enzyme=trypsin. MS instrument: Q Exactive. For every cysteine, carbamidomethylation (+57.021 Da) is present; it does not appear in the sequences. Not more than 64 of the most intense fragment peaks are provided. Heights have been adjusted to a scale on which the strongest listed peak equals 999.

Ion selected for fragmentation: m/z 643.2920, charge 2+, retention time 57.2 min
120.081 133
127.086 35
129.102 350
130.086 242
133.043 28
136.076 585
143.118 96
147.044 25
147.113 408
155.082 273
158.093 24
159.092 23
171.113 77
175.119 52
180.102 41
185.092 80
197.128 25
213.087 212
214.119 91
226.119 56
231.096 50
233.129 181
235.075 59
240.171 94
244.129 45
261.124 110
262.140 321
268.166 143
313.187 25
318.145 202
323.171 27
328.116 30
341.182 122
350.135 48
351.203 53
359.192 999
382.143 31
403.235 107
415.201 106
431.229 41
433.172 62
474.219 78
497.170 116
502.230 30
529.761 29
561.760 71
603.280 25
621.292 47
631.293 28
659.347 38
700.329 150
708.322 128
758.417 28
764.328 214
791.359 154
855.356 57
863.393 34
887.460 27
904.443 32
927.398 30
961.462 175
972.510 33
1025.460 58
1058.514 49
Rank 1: YPGIM[Oxidation]SFDPDK
ID confidence: 99%
PTMs: oxidation on M5
Matched intensity: 84%
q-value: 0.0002
Observed mass: 1284.569 Da
Order not fixed by the main ion series: none
Assignments: 120.081 is imm F; 127.086 is PG-CO internal; 129.102 is y1-H2O; 130.086 is y1-NH3; 136.076 is imm Y; 143.118 is GI-CO internal; 147.113 is y1; 155.082 is PG internal; 171.113 is GI internal; 185.092 is DP-CO internal; 213.087 is DP internal; 233.129 is a2; 235.075 is M[Oxidation]S internal; 244.129 is y2-H2O; 261.124 is b2; 262.140 is y2; 268.166 is PGI internal; 318.145 is b3; 328.116 is DPD internal; 341.182 is y3-H2O; 350.135 is SFD internal; 359.192 is y3; 382.143 is M[Oxidation]SF internal; 403.235 is a4; 415.201 is PGIM[Oxidation] internal; 431.229 is b4; 474.219 is y4; 497.170 is M[Oxidation]SFD internal; 502.230 is PGIM[Oxidation]S internal; 529.761 is y10-CH4SO(2+); 561.760 is y10(2+); 603.280 is y5-H2O; 621.292 is y5; 708.322 is y6; 791.359 is y7-CH4SO; 855.356 is y7; 863.393 is b8-CH4SO; 904.443 is y8-CH4SO; 927.398 is b8; 961.462 is y9-CH4SO; 1025.460 is y9; 1058.514 is y10-CH4SO